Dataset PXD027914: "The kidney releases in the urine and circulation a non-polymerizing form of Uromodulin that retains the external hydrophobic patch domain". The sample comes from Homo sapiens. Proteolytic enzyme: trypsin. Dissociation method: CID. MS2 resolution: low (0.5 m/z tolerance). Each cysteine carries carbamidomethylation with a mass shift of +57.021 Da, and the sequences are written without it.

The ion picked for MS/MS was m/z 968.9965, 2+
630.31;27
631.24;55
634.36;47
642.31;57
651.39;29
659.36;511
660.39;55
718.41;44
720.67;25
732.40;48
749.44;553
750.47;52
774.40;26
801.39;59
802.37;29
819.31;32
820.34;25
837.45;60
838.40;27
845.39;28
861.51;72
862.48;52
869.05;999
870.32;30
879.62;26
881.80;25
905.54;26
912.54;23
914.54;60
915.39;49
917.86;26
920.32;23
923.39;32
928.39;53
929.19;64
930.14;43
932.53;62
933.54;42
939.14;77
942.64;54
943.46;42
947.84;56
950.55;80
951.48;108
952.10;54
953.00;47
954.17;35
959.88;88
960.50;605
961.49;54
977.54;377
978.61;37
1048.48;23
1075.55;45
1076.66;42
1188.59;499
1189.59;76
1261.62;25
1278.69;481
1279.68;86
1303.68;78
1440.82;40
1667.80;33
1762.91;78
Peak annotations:
960.50 → y8
749.44 → b6
659.36 → y5
1188.59 → y10
1278.69 → b11
977.54 → b8
959.88 → precursor-H2O++
1279.68 → b11 isotope
1303.68 → y11
1762.91 → b15
1189.59 → y10 isotope
861.51 → y7
642.31 → y5-NH3
660.39 → y5 isotope
961.49 → y8 isotope
750.47 → b6 isotope
862.48 → b7
732.40 → b6-NH3
634.36 → b5
1075.55 → y9
1076.66 → b9
1440.82 → y12
978.61 → b8 isotope
1667.80 → y14
774.40 → y6
1261.62 → b11-NH3
912.54 → y15++
ID: LRNLHDLDVSDNQLER - 99%
Formula: C80H133N27O29 | Precursor error: +1.1 ppm | Organism: Homo sapiens